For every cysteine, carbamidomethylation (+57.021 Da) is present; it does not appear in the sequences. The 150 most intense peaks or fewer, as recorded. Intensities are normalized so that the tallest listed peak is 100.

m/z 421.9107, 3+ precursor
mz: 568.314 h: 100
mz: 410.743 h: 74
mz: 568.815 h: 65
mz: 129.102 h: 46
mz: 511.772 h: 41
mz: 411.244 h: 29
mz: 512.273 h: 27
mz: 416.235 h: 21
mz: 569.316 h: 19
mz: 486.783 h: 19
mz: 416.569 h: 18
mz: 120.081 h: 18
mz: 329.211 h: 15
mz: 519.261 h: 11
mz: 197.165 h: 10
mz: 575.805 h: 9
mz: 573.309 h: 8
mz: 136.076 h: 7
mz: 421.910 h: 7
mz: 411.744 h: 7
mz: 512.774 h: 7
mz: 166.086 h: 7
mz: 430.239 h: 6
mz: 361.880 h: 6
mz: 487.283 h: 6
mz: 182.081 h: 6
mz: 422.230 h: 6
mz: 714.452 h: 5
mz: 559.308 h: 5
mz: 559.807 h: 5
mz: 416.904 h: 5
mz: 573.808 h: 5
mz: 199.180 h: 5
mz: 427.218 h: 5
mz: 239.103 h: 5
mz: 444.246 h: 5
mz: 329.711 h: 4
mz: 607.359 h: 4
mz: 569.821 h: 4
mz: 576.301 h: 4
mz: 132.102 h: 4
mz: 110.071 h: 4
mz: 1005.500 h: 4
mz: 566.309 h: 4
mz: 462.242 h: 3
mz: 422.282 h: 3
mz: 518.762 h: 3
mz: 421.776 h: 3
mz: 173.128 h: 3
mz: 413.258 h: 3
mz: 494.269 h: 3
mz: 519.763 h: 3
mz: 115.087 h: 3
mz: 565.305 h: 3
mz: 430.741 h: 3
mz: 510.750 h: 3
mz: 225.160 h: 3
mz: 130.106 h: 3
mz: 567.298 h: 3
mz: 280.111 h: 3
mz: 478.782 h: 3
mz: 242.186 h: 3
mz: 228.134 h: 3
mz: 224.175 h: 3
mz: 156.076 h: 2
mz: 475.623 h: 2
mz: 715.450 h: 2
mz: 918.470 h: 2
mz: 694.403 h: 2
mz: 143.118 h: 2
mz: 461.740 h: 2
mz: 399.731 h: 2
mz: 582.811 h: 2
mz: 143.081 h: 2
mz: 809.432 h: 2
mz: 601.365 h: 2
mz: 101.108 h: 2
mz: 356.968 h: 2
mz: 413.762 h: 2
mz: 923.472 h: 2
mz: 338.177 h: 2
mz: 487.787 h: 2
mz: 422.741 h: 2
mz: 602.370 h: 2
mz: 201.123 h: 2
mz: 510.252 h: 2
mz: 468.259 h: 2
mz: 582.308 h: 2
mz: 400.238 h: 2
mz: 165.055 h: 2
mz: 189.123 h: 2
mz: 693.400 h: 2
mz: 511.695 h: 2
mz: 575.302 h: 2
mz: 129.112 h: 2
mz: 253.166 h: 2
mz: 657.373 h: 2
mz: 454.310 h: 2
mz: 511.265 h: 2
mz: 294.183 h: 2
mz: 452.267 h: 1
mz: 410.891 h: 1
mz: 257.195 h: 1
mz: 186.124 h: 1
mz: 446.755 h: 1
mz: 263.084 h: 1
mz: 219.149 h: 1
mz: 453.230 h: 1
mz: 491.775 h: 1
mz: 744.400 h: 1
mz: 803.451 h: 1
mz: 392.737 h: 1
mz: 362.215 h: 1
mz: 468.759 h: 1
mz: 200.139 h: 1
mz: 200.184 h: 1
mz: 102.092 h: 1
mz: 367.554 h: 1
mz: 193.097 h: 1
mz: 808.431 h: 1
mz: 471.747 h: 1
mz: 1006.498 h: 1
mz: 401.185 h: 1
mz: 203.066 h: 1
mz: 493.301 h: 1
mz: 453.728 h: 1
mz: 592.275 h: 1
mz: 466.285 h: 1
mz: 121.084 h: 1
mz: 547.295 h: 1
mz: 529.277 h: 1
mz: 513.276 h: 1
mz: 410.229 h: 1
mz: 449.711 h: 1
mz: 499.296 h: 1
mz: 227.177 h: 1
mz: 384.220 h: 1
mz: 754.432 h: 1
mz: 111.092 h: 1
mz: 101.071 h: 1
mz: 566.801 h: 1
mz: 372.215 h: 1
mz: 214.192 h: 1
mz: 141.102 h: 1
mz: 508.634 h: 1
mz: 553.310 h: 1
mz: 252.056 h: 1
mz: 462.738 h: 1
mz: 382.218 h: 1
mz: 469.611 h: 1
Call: KLSDGRLRVGY, probability 0.99
PTMs: none
Chemical formula: C55H94N18O16
Precursor error: +0.6 ppm
Intensity explained: 58%
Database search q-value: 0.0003
Organism: Homo sapiens
Observed mass: 1262.710 Da
Identified fragments: a1 at 101.11, imm(R) at 129.11, imm(Y) at 136.08, internal-LS-CO at 173.13, y1 at 182.08, internal-LS at 201.12, internal-SD at 203.07, a2 at 214.19, b2-H2O at 224.18, b2-NH3 at 225.16, y2 at 239.10, b2 at 242.19, y7++ at 410.74, y7++ M+1 at 411.24, y7++ M+2 at 411.74, parent-NH3+++ at 416.24, parent-NH3+++ M+1 at 416.57, parent-NH3+++ M+2 at 416.90, parent+++ at 421.91, b4-NH3 at 427.22, b4 at 444.25, y8++ at 468.26, y8++ M+1 at 468.76, y4 at 494.27, y9++ at 511.77, y9++ M+1 at 512.27, y9++ M+2 at 512.77, y9++ M+3 at 513.28, y10-H2O++ at 559.31, y10-H2O++ M+1 at 559.81, y10++ at 568.31, y10++ M+1 at 568.82, y10++ M+2 at 569.32, y10++ M+3 at 569.82, y5 at 607.36, b6 at 657.37, y7-NH3 at 803.45, y8-NH3 at 918.47

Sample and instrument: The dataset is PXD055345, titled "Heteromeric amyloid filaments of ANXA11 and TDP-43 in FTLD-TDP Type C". The material is from Homo sapiens. Recorded for this sample: material: prefrontal cortex, sarkosyl-insoluble filament extract; clinical group: FTLD-TDP type C; extract: sarkosyl-insoluble, chymotrypsin digest; fraction: 4. The protease here was chymotrypsin. The instrument was Q Exactive Plus, and the fragmentation method was HCD.